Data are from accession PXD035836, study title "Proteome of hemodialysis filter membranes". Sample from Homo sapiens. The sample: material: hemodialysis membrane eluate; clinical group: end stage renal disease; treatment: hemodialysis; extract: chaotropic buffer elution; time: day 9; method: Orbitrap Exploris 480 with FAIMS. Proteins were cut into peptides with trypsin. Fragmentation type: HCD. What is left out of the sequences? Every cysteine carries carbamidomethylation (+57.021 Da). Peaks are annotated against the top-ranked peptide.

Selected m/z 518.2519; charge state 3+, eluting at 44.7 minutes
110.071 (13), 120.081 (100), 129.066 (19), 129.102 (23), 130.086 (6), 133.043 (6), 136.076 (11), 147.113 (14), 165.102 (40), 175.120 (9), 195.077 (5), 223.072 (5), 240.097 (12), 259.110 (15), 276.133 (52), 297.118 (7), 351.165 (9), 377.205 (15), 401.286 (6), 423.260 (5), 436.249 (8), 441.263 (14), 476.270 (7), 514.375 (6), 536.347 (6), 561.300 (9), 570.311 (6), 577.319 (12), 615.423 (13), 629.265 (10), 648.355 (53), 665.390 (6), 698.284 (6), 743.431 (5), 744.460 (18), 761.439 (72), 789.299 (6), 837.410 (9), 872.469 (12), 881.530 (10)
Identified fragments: y(1) +K = 147.11 | y(3) +YI = 423.26 | y(4) +I = 536.35 | y(5) +E = 665.39 | b(5) = 629.27 | b(6) +C = 789.30 | y(1)-18 = 129.10 | y(1)-17 = 130.09 | y(5)-17 = 648.36 | imm(C(cam)) = 133.04 | imm(Y) = 136.08
Rank 1: RNNEDCVEIYIK, probability 99%
Chemical formula: C65H105N19O23S; Precursor error: -0.8 ppm; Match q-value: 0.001; Protein: P-selectin (SELP, P16109); Taxon: Homo sapiens; Order not shown by the fragments: R1-D5, Y10-I11